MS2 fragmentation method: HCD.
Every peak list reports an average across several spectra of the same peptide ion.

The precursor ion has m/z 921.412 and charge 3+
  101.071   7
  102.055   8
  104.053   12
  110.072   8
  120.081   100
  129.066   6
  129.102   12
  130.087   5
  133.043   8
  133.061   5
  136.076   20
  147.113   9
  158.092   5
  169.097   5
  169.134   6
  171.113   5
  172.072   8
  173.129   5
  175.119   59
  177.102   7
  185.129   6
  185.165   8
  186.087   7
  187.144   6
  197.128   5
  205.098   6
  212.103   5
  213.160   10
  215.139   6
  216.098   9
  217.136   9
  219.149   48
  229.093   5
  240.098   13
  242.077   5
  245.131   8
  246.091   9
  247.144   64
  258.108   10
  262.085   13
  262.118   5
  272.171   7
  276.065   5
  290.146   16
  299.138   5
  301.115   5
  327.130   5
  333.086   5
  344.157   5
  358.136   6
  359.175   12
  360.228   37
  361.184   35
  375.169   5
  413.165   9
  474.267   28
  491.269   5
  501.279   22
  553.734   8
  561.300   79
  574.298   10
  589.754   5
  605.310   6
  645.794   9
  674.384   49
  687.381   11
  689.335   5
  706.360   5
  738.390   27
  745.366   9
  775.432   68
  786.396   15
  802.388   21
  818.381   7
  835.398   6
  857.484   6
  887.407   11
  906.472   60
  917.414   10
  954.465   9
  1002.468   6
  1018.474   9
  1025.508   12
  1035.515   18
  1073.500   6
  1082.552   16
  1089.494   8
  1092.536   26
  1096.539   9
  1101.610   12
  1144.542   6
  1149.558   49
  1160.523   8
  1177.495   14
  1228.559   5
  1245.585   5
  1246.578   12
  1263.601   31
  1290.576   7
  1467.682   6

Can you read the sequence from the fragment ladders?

Precursor: m/z 921.412; charge: 3+; neutral mass: 2761.214 Da.

y ladder from the C-terminus, baseline water + proton = 19.018:
y1 175.119: +156.101 = R
y2 290.146: +115.027 = D
y3 361.184: +71.038 = A
y4 474.267: +113.083 = L/I
y5 561.300: +87.033 = S
y6 674.384: +113.084 = L/I
y7 775.432: +101.048 = T
y8 906.472: +131.040 = M
y9 1035.515: +129.043 = E
y10 1092.536: +57.021 = G
y11 1149.558: +57.022 = G
y12 1263.601: +114.043 = N
y14 1467.682: +204.081 = a gap, perhaps F + G
MH+ exceeds the last y ion by 1294.54, corresponding to residues not identified by this step

b series, reading in from the N-terminus, initial value a proton (1.007):
b2 247.144: +246.137 = a gap, perhaps F + V
b3 360.228: +113.084 = L/I
b4 491.269: +131.041 = M
b5 605.310: +114.041 = N
b6 706.360: +101.050 = T
b7 835.398: +129.038 = E

Between the cleavages of b 835.398 and y 1467.682, by the precursor mass: 460.15 = residues not identified by this step

That gives (246.137 Da)LMNTE(460.15 Da)(204.081 Da)NGGEMTLSLADR; these steps do not settle the rest. Each L may be isoleucine.

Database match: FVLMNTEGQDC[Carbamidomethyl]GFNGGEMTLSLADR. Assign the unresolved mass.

The gap of 246.137 is FV, calculated 246.137.
The gap of 460.15 is GQDC[Carbamidomethyl], calculated 460.138.
The gap of 204.081 is GF, calculated 204.090.
Peptide mass: 2761.215 Da (calculated).

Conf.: 99%
Peaks accounted for:
y1: 175.119
y2: 290.146
y3: 361.184
y4: 474.267
y5: 561.300
y6: 674.384
y7: 775.432
y8: 906.472
y9: 1035.515
y10: 1092.536
y11: 1149.558
y12: 1263.601
y14: 1467.682
b2: 247.144
b3: 360.228
b4: 491.269
b5: 605.310
b6: 706.360
b7: 835.398
y1-NH3: 158.092
y3-NH3: 344.157
y12-H2O: 1245.585
y12-NH3: 1246.578
b6-NH3: 689.335
b7-NH3: 818.381
b9-H2O: 1002.468
a2: 219.149
internal NG: 172.072
internal GF-CO: 177.102
internal LA: 185.129
internal VL-CO: 185.165
internal GQ: 186.087
internal TL-CO: 187.144
internal TL-H2O: 197.128
internal GF: 205.098
internal VL: 213.160
internal TL: 215.139
internal NT: 216.098
internal LM-CO: 217.136
internal NGG: 229.093
internal LM: 245.131
internal MN: 246.091
internal FN: 262.118
internal DC[Carbamidomethyl]: 276.065
internal GQD: 301.115
internal DC[Carbamidomethyl]G: 333.086
internal NGGE: 358.136
internal LMN: 359.175
imm Q: 101.071
imm E: 102.055
imm M: 104.053
imm F: 120.081
imm C(cam): 133.043